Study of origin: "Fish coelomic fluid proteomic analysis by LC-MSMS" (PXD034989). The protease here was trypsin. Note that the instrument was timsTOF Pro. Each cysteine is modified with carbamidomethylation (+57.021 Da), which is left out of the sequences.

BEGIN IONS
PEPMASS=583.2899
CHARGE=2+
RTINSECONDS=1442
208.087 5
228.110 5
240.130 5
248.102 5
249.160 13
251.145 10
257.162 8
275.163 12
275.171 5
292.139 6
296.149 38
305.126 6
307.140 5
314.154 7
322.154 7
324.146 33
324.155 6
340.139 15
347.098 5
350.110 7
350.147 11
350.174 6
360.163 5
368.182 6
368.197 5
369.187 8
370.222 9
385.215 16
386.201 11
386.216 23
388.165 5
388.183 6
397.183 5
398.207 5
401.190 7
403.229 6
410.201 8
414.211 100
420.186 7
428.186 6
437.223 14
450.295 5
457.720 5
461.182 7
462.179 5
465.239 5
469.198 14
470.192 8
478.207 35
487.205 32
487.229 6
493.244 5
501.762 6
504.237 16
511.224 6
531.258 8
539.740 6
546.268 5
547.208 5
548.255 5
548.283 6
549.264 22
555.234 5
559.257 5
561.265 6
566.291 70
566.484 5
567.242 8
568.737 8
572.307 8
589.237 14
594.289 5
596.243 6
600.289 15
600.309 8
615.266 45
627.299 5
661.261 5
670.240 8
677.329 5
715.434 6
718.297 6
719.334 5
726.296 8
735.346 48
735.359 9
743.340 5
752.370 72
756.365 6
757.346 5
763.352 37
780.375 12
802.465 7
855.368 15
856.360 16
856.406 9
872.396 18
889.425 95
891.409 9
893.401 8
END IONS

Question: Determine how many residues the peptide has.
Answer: Length: 8 residues.

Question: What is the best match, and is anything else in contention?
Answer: YLHWYQQK - very strong, 98%

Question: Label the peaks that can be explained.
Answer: 414.211: b3 | 889.425: y6 | 752.370: y5 | 566.291: y4 | 735.346: y5-NH3 | 615.266: internal HWYQ | 296.149: internal HW-CO | 763.352: b5 | 478.207: internal WYQ | 324.146: internal HW | 487.205: internal HWY | 386.216: a3 | 549.264: y4-NH3 | 872.396: y6-NH3 | 385.215: y3-H2O | 600.289: b4 | 249.160: a2 | 386.201: y3-NH3 | 350.147: internal WY | 891.409: b6 | 735.359: a5 | 322.154: internal WY-CO | 420.186: internal YQQ | 403.229: y3 | 501.762: y7(2+) | 548.283: y4-H2O | 275.171: y2 | 493.244: y7-NH3(2+)

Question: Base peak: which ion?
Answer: The ion at m/z 414.211 is b3, corresponding to the first 3 residues (YLH), charge 1+.